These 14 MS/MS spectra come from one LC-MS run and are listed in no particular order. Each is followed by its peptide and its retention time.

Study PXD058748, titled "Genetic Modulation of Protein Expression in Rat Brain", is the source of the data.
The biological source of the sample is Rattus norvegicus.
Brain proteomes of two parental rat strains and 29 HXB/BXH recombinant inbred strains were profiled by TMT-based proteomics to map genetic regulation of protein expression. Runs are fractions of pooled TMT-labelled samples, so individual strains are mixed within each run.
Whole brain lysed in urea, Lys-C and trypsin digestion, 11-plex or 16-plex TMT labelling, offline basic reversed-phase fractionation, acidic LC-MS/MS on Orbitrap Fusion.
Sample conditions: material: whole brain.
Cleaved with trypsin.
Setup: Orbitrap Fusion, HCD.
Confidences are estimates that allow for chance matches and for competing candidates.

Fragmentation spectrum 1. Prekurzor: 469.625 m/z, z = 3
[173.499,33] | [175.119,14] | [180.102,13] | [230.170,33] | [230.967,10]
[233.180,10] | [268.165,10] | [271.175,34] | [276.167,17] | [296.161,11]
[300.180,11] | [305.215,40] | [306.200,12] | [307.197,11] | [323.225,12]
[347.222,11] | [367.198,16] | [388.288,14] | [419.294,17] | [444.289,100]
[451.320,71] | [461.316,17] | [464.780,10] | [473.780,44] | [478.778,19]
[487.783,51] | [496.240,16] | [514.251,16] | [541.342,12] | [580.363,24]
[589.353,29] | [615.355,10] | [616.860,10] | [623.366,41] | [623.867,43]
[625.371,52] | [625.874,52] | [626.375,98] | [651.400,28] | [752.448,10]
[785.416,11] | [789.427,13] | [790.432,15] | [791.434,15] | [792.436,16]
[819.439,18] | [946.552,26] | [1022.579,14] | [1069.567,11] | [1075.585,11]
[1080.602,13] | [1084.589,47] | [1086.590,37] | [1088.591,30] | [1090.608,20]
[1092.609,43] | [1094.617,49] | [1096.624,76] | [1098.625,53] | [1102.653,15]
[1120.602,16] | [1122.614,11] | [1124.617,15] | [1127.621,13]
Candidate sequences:
1. (tmtpro)-RPPTAEK(tmtpro) | 98%
Assigned peaks: 451.32 [y1 +K(tmtpro)] | 580.36 [y2 +E] | 651.40 [y3 +A] | 752.45 [y4 +T] | 946.55 [y6 +PP] | 473.78 [y6^2] | 461.32 [b1 +(tmtpro)-R] | 478.78 [b6^2] | 464.78 [y6-H2O^2] | 541.34 [b2-NH3] | 271.18 [b2-NH3^2] | 305.22 [intact tag]
Retention time: 16.2 min

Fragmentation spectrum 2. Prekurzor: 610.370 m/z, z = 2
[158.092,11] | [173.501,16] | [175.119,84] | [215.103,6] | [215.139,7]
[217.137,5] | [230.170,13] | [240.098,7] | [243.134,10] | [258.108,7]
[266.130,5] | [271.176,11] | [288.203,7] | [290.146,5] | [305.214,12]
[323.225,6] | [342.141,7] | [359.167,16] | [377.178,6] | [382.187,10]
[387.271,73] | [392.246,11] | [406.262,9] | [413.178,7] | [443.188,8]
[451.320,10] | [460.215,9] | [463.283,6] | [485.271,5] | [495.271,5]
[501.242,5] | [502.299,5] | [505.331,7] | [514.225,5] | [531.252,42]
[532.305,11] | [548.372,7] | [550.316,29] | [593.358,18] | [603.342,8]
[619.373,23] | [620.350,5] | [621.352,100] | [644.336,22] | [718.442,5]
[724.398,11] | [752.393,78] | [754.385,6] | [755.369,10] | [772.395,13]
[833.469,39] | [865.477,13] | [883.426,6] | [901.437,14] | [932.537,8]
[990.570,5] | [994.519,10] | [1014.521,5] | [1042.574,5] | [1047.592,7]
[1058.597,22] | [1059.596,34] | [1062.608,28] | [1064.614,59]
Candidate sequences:
1. (tmtpro)-SLNVDVLR | 99%
Assigned peaks: 175.12 [y1 +R] | 288.20 [y2 +L] | 387.27 [y3 +V] | 502.30 [y4 +D] | 392.25 [b1 +(tmtpro)-S] | 505.33 [b2 +L] | 619.37 [b3 +N] | 718.44 [b4 +V] | 833.47 [b5 +D] | 932.54 [b6 +V] | 158.09 [y1-NH3] | 271.18 [y2-NH3] | 485.27 [y4-NH3] | 305.21 [intact tag]
Retention time: 57.5 min

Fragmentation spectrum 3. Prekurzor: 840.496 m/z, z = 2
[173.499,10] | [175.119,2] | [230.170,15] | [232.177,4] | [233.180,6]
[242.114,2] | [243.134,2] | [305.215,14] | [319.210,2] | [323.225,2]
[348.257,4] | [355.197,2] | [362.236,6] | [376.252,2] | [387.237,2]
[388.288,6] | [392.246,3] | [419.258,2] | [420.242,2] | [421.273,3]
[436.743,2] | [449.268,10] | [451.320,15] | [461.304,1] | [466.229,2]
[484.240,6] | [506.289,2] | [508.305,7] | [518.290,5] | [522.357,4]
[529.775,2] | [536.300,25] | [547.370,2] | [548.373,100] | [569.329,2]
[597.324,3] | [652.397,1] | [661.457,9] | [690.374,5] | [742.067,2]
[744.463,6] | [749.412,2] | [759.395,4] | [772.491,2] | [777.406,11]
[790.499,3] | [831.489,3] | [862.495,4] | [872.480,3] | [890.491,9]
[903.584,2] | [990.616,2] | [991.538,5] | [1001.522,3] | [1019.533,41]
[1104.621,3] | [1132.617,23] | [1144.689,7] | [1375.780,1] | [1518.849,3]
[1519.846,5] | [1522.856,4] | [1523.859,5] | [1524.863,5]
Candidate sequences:
1. (tmtpro)-GSSPGSLEIPK(tmtpro) | 99%
Assigned peaks: 451.32 [y1 +K(tmtpro)] | 548.37 [y2 +P] | 661.46 [y3 +I] | 790.50 [y4 +E] | 903.58 [y5 +L] | 990.62 [y6 +S] | 1144.69 [y8 +PG] | 362.24 [b1 +(tmtpro)-G] | 449.27 [b2 +S] | 536.30 [b3 +S] | 690.37 [b5 +PG] | 777.41 [b6 +S] | 890.49 [b7 +L] | 1019.53 [b8 +E] | 1132.62 [b9 +I] | 772.49 [y4-H2O] | 518.29 [b3-H2O] | 759.40 [b6-H2O] | 872.48 [b7-H2O] | 1001.52 [b8-H2O] | 421.27 [a2] | 508.31 [a3] | 749.41 [a6] | 862.50 [a7] | 991.54 [a8] | 1104.62 [a9] | 831.49 [parent-H2O^2] | 242.11 [SPG internal] | 243.13 [LE internal] | 355.20 [PGSL internal] | 484.24 [PGSLE internal] | 597.32 [PGSLEI internal] | 305.22 [intact tag]
Retention time: 53.8 min

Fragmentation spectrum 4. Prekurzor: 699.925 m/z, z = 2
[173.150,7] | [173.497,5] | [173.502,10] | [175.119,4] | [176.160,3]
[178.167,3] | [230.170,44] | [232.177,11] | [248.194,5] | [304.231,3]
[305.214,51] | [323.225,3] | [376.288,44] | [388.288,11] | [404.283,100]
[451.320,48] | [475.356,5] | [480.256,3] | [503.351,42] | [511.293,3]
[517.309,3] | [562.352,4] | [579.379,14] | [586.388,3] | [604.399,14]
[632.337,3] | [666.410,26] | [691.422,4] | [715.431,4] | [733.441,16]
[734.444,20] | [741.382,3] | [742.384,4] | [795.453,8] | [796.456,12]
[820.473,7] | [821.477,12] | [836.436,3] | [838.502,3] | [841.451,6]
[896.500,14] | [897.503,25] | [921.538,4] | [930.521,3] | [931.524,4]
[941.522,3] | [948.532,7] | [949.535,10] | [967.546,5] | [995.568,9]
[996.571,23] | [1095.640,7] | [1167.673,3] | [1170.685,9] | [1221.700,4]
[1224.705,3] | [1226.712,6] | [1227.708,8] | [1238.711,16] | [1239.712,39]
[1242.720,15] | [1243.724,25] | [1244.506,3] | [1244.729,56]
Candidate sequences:
1. (tmtpro)-VVTESQK(tmtpro) | 98%
Assigned peaks: 451.32 [y1 +K(tmtpro)] | 579.38 [y2 +Q] | 666.41 [y3 +S] | 795.45 [y4 +E] | 896.50 [y5 +T] | 995.57 [y6 +V] | 404.28 [b1 +(tmtpro)-V] | 503.35 [b2 +V] | 604.40 [b3 +T] | 733.44 [b4 +E] | 820.47 [b5 +S] | 948.53 [b6 +Q] | 562.35 [y2-NH3] | 586.39 [b3-H2O] | 715.43 [b4-H2O] | 930.52 [b6-H2O] | 376.29 [a1] | 475.36 [a2] | 305.21 [intact tag]
Retention time: 24.0 min

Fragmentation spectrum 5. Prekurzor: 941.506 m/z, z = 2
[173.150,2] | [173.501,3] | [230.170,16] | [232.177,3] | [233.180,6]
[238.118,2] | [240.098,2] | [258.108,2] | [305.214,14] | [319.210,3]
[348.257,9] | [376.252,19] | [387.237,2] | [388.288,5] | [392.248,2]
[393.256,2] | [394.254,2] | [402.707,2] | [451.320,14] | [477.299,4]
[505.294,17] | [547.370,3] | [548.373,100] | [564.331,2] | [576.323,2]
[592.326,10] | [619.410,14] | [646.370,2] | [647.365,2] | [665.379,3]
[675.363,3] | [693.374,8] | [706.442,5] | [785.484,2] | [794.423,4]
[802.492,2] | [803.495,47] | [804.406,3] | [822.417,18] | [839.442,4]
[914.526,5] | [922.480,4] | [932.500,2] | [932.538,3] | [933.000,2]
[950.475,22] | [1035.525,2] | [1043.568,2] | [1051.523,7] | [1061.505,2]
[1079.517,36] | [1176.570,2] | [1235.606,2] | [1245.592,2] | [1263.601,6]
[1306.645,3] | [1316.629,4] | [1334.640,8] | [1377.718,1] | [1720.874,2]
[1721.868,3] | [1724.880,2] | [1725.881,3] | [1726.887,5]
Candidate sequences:
1. (tmtpro)-AESTEQEPSAPK(tmtpro) | 99%
Assigned peaks: 451.32 [y1 +K(tmtpro)] | 548.37 [y2 +P] | 619.41 [y3 +A] | 706.44 [y4 +S] | 803.50 [y5 +P] | 932.54 [y6 +E] | 1377.72 [y10] | 376.25 [b1 +(tmtpro)-A] | 505.29 [b2 +E] | 592.33 [b3 +S] | 693.37 [b4 +T] | 822.42 [b5 +E] | 950.48 [b6 +Q] | 1079.52 [b7 +E] | 1176.57 [b8 +P] | 1263.60 [b9 +S] | 1334.64 [b10 +A] | 785.48 [y5-H2O] | 914.53 [y6-H2O] | 1043.57 [y7-NH3] | 675.36 [b4-H2O] | 804.41 [b5-H2O] | 1061.51 [b7-H2O] | 1245.59 [b9-H2O] | 1316.63 [b10-H2O] | 348.26 [a1] | 477.30 [a2] | 564.33 [a3] | 665.38 [a4] | 794.42 [a5] | 922.48 [a6] | 1051.52 [a7] | 1235.61 [a9] | 1306.65 [a10] | 932.50 [parent-H2O^2] | 933.00 [parent-NH3^2] | 240.10 [EQ-H2O internal] | 258.11 [EQ internal] | 305.21 [intact tag]
Retention time: 22.0 min

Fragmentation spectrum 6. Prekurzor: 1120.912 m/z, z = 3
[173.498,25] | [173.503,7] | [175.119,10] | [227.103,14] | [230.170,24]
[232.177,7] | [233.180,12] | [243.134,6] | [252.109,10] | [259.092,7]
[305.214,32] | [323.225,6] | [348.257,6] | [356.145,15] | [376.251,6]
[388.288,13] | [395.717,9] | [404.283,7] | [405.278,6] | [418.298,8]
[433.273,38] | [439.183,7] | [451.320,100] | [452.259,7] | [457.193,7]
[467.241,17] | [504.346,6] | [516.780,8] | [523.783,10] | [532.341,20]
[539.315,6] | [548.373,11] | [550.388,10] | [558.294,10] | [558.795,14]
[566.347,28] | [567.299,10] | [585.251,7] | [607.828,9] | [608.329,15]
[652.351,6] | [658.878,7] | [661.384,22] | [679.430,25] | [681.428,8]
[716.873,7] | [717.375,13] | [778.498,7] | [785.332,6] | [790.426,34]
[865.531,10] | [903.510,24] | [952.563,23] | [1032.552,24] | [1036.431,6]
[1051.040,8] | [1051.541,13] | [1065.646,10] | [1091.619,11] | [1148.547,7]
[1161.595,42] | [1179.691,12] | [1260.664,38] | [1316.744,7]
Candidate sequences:
1. (tmtpro)-QVEELEEVPEETQAEHNLSSVLDK(tmtpro) | 99%
Assigned peaks: 451.32 [y1 +K(tmtpro)] | 566.35 [y2 +D] | 679.43 [y3 +L] | 778.50 [y4 +V] | 865.53 [y5 +S] | 952.56 [y6 +S] | 1065.65 [y7 +L] | 1179.69 [y8 +N] | 1316.74 [y9 +H] | 658.88 [y9^2] | 1051.04 [y16^2] | 433.27 [b1 +(tmtpro)-Q] | 532.34 [b2 +V] | 661.38 [b3 +E] | 790.43 [b4 +E] | 903.51 [b5 +L] | 1032.55 [b6 +E] | 1161.60 [b7 +E] | 1260.66 [b8 +V] | 1148.55 [b17^2] | 405.28 [a1] | 504.35 [a2] | 227.10 [PE internal] | 243.13 [EL internal] | 252.11 [HN internal] | 259.09 [EE internal] | 356.15 [PEE internal] | 457.19 [PEET internal] | 585.25 [PEETQ internal] | 305.21 [intact tag] | 1051.54 [y16^2 M+1]
Retention time: 90.0 min

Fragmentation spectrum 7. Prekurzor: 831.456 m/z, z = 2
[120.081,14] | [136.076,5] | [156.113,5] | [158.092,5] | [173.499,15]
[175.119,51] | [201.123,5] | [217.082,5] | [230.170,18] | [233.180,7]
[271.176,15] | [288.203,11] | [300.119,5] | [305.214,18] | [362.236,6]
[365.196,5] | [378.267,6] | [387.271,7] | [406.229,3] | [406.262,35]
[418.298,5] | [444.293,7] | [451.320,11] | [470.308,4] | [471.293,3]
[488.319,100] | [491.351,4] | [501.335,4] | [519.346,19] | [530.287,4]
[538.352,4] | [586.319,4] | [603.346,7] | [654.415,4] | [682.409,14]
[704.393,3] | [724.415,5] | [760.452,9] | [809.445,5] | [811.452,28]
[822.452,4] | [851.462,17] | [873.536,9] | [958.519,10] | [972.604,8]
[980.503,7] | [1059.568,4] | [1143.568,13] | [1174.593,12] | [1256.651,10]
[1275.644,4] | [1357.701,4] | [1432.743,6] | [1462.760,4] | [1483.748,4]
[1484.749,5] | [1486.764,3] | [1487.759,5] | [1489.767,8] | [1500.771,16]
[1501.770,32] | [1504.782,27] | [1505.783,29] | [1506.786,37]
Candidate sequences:
1. (tmtpro)-TIYEFTDTVIR | 99%
Assigned peaks: 175.12 [y1 +R] | 288.20 [y2 +I] | 387.27 [y3 +V] | 488.32 [y4 +T] | 603.35 [y5 +D] | 704.39 [y6 +T] | 851.46 [y7 +F] | 980.50 [y8 +E] | 1143.57 [y9 +Y] | 1256.65 [y10 +I] | 406.26 [b1 +(tmtpro)-T] | 519.35 [b2 +I] | 682.41 [b3 +Y] | 811.45 [b4 +E] | 958.52 [b5 +F] | 1059.57 [b6 +T] | 1174.59 [b7 +D] | 1275.64 [b8 +T] | 158.09 [y1-NH3] | 271.18 [y2-NH3] | 470.31 [y4-H2O] | 471.29 [y4-NH3] | 586.32 [y5-NH3] | 501.34 [b2-H2O] | 378.27 [a1] | 491.35 [a2] | 654.42 [a3] | 822.45 [parent-H2O^2] | 201.12 [TV internal] | 217.08 [TD internal] | 120.08 [immonium F] | 136.08 [immonium Y] | 305.21 [intact tag]
Retention time: 87.0 min

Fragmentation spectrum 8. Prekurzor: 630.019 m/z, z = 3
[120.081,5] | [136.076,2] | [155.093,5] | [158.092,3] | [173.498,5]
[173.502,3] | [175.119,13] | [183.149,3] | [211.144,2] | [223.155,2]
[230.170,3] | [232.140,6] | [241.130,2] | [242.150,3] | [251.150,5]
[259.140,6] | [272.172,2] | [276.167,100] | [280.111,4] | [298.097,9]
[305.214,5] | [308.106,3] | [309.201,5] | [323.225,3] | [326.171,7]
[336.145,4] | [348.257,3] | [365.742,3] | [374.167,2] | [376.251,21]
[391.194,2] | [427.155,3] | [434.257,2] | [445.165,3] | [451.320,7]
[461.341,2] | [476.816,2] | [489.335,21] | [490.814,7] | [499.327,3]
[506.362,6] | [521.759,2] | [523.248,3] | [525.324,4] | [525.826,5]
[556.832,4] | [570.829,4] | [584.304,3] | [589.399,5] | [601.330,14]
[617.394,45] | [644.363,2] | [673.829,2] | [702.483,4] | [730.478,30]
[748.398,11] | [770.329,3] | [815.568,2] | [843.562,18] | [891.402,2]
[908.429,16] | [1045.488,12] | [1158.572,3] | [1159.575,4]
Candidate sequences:
1. (tmtpro)-ALQLLHC(cam)FPLDTR | 99%
Assigned peaks: 175.12 [y1 +R] | 276.17 [y2 +T] | 391.19 [y3 +D] | 601.33 [y5 +PL] | 748.40 [y6 +F] | 908.43 [y7 +C(cam)] | 1045.49 [y8 +H] | 523.25 [y8^2] | 1158.57 [y9 +L] | 376.25 [b1 +(tmtpro)-A] | 489.34 [b2 +L] | 617.39 [b3 +Q] | 730.48 [b4 +L] | 843.56 [b5 +L] | 490.81 [b6^2 +H] | 570.83 [b7^2 +C(cam)] | 644.36 [b8^2 +F] | 158.09 [y1-NH3] | 259.14 [y2-NH3] | 374.17 [y3-NH3] | 584.30 [y5-NH3] | 891.40 [y7-NH3] | 348.26 [a1] | 461.34 [a2] | 589.40 [a3] | 702.48 [a4] | 815.57 [a5] | 183.15 [PL-CO internal] | 211.14 [PL internal] | 223.16 [LH-CO internal] | 242.15 [LQ internal] | 251.15 [LH internal] | 280.11 [C(cam)F-CO internal] | 298.10 [HC(cam) internal] | 308.11 [C(cam)F internal] | 326.17 [PLD internal] | 445.17 [HC(cam)F internal] | 120.08 [immonium F] | 305.21 [intact tag] | 1159.58 [y9 M+1]
Retention time: 91.8 min

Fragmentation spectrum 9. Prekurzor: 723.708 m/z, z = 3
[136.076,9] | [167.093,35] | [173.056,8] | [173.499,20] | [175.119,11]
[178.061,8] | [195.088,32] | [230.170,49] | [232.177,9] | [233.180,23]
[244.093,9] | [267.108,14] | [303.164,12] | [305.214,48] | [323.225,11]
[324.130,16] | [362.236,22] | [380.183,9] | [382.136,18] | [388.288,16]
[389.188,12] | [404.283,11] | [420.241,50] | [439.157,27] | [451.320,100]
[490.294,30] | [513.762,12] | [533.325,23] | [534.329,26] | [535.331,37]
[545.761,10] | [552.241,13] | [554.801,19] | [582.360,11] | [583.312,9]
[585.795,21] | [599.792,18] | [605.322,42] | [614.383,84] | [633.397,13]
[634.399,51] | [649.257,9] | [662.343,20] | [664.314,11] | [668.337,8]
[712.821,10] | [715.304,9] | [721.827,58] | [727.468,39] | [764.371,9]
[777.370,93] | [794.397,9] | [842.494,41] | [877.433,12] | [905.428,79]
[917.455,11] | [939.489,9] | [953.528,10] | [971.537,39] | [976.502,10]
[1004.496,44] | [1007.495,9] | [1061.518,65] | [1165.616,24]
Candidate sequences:
1. (tmtpro)-GQDGDQVGHEDLYK(tmtpro) | 99%
Assigned peaks: 451.32 [y1 +K(tmtpro)] | 614.38 [y2 +Y] | 727.47 [y3 +L] | 842.49 [y4 +D] | 971.54 [y5 +E] | 554.80 [y6^2 +H] | 1165.62 [y7 +G] | 583.31 [y7^2] | 362.24 [b1 +(tmtpro)-G] | 490.29 [b2 +Q] | 605.32 [b3 +D] | 662.34 [b4 +G] | 777.37 [b5 +D] | 905.43 [b6 +Q] | 1004.50 [b7 +V] | 1061.52 [b8 +G] | 599.79 [b9^2 +H] | 664.31 [b10^2 +E] | 721.83 [b11^2 +D] | 953.53 [y5-H2O] | 712.82 [b11-H2O^2] | 877.43 [a6] | 976.50 [a7] | 167.09 [GH-CO internal] | 173.06 [DG internal] | 195.09 [GH internal] | 244.09 [QD internal] | 267.11 [HE internal] | 324.13 [GHE internal] | 382.14 [HED internal] | 439.16 [GHED internal] | 136.08 [immonium Y] | 305.21 [intact tag]
Retention time: 29.7 min

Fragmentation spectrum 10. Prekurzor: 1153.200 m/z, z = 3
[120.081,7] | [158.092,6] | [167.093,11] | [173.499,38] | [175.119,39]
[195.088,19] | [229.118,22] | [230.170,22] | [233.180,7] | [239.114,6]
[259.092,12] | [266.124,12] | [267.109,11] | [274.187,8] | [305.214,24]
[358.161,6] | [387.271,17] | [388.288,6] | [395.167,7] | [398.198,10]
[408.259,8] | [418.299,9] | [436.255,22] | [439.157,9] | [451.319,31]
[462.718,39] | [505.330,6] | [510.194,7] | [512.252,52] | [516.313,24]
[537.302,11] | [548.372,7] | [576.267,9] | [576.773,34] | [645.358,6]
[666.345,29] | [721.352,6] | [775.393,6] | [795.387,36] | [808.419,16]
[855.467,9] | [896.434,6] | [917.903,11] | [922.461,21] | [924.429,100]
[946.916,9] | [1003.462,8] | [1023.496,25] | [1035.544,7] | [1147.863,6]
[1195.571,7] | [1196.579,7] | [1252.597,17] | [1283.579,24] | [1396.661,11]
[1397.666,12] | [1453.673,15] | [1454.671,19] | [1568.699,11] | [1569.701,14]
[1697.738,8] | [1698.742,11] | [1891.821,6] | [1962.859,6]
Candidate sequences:
1. (tmtpro)-MTEEEVEMLVAGHEDSNGC(cam)INYEELVR | 99%
Assigned peaks: 175.12 [y1 +R] | 274.19 [y2 +V] | 387.27 [y3 +L] | 516.31 [y4 +E] | 645.36 [y5 +E] | 808.42 [y6 +Y] | 922.46 [y7 +N] | 1035.54 [y8 +I] | 1195.57 [y9 +C(cam)] | 1252.60 [y10 +G] | 1453.67 [y12 +SN] | 1568.70 [y13 +D] | 1697.74 [y14 +E] | 917.90 [y15^2 +H] | 1891.82 [y16 +G] | 1962.86 [y17 +A] | 436.26 [b1 +(tmtpro)-M] | 537.30 [b2 +T] | 666.35 [b3 +E] | 795.39 [b4 +E] | 924.43 [b5 +E] | 1023.50 [b6 +V] | 1283.58 [b8 +EM] | 1396.66 [b9 +L] | 158.09 [y1-NH3] | 408.26 [a1] | 896.43 [a5] | 167.09 [GH-CO internal] | 195.09 [GH internal] | 229.12 [EV internal] | 239.11 [HE-CO internal] | 259.09 [EE internal] | 266.12 [AGH internal] | 267.11 [HE internal] | 358.16 [EEV internal] | 395.17 [AGHE internal] | 439.16 [GHED internal] | 305.21 [intact tag] | 1196.58 [y9 M+1] | 1397.67 [b9 M+1] | 1454.67 [y12 M+1] | 1569.70 [y13 M+1] | 1698.74 [y14 M+1]
Retention time: 92.4 min

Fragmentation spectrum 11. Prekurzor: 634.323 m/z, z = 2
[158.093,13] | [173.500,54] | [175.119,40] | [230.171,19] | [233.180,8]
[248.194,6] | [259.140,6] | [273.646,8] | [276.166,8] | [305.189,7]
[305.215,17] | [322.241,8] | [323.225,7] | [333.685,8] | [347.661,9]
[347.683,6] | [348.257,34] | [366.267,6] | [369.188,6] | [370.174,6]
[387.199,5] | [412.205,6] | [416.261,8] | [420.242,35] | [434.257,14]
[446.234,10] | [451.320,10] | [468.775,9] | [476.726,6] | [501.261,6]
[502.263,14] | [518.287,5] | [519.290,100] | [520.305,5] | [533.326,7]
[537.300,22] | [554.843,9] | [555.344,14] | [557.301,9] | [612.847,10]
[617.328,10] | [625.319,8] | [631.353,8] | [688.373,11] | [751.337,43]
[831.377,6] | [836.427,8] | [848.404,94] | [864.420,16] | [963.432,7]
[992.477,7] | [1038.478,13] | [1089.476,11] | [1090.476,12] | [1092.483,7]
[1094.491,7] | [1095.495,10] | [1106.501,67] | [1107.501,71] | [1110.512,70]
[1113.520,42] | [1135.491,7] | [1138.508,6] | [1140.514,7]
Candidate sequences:
1. (tmtpro)-DC(cam)GGGLQTR | 99%
Assigned peaks: 175.12 [y1 +R] | 276.17 [y2 +T] | 631.35 [y6] | 688.37 [y7 +G] | 848.40 [y8 +C(cam)] | 420.24 [b1 +(tmtpro)-D] | 751.34 [b5] | 864.42 [b6 +L] | 992.48 [b7 +Q] | 158.09 [y1-NH3] | 259.14 [y2-NH3] | 387.20 [y3-NH3] | 557.30 [y5-NH3] | 831.38 [y8-NH3] | 836.43 [a6] | 625.32 [parent-H2O^2] | 305.22 [intact tag]
Retention time: 13.9 min

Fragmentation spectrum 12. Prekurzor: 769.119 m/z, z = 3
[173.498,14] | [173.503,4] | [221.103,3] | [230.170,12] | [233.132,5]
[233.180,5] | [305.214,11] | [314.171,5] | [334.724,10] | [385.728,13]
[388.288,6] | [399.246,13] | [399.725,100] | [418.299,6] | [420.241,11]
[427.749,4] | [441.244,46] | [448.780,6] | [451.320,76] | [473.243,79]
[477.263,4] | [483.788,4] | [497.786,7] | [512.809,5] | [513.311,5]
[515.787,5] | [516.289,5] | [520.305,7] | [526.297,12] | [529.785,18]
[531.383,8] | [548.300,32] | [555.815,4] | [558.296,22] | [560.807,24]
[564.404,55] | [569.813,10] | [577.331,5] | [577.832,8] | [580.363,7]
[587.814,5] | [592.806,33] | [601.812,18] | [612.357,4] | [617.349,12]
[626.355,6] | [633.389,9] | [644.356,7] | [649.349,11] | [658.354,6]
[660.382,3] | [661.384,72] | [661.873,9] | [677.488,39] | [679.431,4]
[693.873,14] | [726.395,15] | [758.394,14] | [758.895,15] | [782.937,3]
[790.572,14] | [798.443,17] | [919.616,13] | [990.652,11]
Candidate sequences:
1. (tmtpro)-DGALHM(ox)IGSLAEILLK(tmtpro) | 99%
Assigned peaks: 451.32 [y1 +K(tmtpro)] | 564.40 [y2 +L] | 677.49 [y3 +L] | 790.57 [y4 +I] | 919.62 [y5 +E] | 990.65 [y6 +A] | 420.24 [b1 +(tmtpro)-D] | 477.26 [b2 +G] | 548.30 [b3 +A] | 661.38 [b4 +L] | 798.44 [b5 +H] | 399.73 [b5^2] | 473.24 [b6^2 +M(ox)] | 529.79 [b7^2 +I] | 558.30 [b8^2 +G] | 601.81 [b9^2 +S] | 658.35 [b10^2 +L] | 693.87 [b11^2 +A] | 758.39 [b12^2 +E] | 592.81 [b9-H2O^2] | 649.35 [b10-H2O^2] | 520.31 [a3] | 633.39 [a4] | 314.17 [LAE internal] | 305.21 [intact tag] | 758.90 [b12^2 M+1]
Retention time: 99.0 min

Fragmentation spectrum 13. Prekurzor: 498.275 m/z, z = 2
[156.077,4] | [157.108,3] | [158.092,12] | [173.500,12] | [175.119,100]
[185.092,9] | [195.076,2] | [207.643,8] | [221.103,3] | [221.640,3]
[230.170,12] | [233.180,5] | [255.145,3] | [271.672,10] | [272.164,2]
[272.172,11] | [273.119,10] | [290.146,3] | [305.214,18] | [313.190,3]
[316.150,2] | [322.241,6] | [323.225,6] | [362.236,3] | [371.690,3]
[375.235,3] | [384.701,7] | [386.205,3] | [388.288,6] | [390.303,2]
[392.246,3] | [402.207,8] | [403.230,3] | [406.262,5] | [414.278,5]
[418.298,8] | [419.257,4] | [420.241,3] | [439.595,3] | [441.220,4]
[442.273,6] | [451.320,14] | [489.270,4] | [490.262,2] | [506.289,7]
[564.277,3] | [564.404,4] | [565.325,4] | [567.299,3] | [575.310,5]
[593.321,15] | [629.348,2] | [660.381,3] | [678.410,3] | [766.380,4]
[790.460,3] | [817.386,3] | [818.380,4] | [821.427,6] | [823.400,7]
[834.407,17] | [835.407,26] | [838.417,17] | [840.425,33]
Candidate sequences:
1. (tmtpro)-GGSSLDR | 98%
Assigned peaks: 175.12 [y1 +R] | 290.15 [y2 +D] | 403.23 [y3 +L] | 490.26 [y4 +S] | 362.24 [b1 +(tmtpro)-G] | 419.26 [b2 +G] | 506.29 [b3 +S] | 593.32 [b4 +S] | 821.43 [b6 +LD] | 157.11 [y1-H2O] | 158.09 [y1-NH3] | 273.12 [y2-NH3] | 386.21 [y3-NH3] | 575.31 [b4-H2O] | 565.33 [a4] | 489.27 [parent-H2O^2] | 316.15 [SLD internal] | 305.21 [intact tag]
Retention time: 12.7 min

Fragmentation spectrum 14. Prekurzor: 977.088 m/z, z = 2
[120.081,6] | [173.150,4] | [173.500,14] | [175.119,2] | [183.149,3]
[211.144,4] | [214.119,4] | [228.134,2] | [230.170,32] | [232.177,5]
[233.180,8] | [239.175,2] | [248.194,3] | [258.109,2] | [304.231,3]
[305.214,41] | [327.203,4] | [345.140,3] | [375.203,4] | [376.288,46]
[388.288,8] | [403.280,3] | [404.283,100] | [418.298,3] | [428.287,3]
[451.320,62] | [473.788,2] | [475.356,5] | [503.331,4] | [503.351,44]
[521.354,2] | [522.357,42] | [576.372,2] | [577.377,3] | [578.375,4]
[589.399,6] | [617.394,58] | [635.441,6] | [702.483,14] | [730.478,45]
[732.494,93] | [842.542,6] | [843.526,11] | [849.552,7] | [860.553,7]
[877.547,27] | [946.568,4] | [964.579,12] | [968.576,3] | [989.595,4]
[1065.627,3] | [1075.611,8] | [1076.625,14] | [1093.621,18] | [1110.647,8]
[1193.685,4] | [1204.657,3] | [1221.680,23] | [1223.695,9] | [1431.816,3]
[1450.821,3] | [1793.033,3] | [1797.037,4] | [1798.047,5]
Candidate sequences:
1. (tmtpro)-VVNLFSEQPLAK(tmtpro) | 99%
Assigned peaks: 451.32 [y1 +K(tmtpro)] | 522.36 [y2 +A] | 635.44 [y3 +L] | 732.49 [y4 +P] | 860.55 [y5 +Q] | 989.60 [y6 +E] | 1076.63 [y7 +S] | 1223.70 [y8 +F] | 1450.82 [y10 +NL] | 404.28 [b1 +(tmtpro)-V] | 503.35 [b2 +V] | 617.39 [b3 +N] | 730.48 [b4 +L] | 877.55 [b5 +F] | 964.58 [b6 +S] | 1093.62 [b7 +E] | 1221.68 [b8 +Q] | 1431.82 [b10 +PL] | 843.53 [y5-NH3] | 946.57 [b6-H2O] | 1075.61 [b7-H2O] | 1204.66 [b8-NH3] | 376.29 [a1] | 475.36 [a2] | 589.40 [a3] | 702.48 [a4] | 849.55 [a5] | 1065.63 [a7] | 1193.69 [a8] | 968.58 [parent-NH3^2] | 183.15 [PL-CO internal] | 211.14 [PL internal] | 214.12 [VN internal] | 228.13 [NL internal] | 258.11 [EQ internal] | 327.20 [VNL internal] | 345.14 [SEQ internal] | 375.20 [NLF internal] | 120.08 [immonium F] | 305.21 [intact tag]
Retention time: 91.5 min